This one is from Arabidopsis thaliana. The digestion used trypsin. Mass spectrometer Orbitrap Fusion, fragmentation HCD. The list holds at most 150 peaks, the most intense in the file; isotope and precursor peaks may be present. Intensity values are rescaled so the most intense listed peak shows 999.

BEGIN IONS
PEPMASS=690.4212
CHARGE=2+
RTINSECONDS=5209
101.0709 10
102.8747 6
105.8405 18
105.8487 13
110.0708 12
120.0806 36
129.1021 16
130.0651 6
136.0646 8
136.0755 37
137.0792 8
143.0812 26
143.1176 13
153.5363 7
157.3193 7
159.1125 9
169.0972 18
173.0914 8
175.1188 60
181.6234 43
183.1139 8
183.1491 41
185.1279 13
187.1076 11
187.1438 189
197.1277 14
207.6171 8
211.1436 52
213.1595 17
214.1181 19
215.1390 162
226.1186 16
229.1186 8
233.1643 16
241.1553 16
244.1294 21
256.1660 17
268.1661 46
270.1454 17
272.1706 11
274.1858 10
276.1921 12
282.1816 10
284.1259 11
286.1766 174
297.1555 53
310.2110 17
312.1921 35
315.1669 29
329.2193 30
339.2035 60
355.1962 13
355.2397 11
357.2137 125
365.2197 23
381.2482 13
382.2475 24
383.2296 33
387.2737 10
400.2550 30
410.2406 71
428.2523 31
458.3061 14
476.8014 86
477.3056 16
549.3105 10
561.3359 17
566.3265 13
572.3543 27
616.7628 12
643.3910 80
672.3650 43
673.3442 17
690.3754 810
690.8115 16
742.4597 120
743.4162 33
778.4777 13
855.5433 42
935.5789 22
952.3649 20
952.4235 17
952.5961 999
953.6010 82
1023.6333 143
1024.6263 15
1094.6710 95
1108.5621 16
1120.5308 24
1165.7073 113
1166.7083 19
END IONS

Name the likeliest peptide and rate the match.
TLAAAPIVANAIVR [99%]

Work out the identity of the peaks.
143.0812 → internal-AA
169.0972 → internal-AP
175.1188 → y1+
183.1491 → internal-PI-CO
185.1279 → internal-LA
187.1438 → a2+
197.1277 → b2-H2O+
211.1436 → internal-PI
213.1595 → internal-IV
214.1181 → internal-AAA
215.1390 → b2+
256.1660 → internal-LAA
268.1661 → b3-H2O+
274.1858 → y2+
282.1816 → internal-API
286.1766 → b3+
310.2110 → internal-PIV
329.2193 → a4+
339.2035 → b4-H2O+
357.2137 → b4+
381.2482 → internal-APIV
387.2737 → y3+
400.2550 → a5+
410.2406 → b5-H2O+
428.2523 → b5+
458.3061 → y4+
476.8014 → y9++
477.3056 → y9++ isotope
566.3265 → internal-PIVANA
572.3543 → y5+
643.3910 → y6+
742.4597 → y7+
855.5433 → y8+
952.5961 → y9+
953.6010 → y9+ isotope
1023.6333 → y10+
1094.6710 → y11+
1165.7073 → y12+
1166.7083 → y12+ isotope

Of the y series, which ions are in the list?
y1, y2, y3, y4, y5, y6, y7, y8, y9, y10, y11 and y12.

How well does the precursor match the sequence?
Error -1.3 ppm vs. calculated m/z 690.4221.

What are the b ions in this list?
b2, b3, b4 and b5.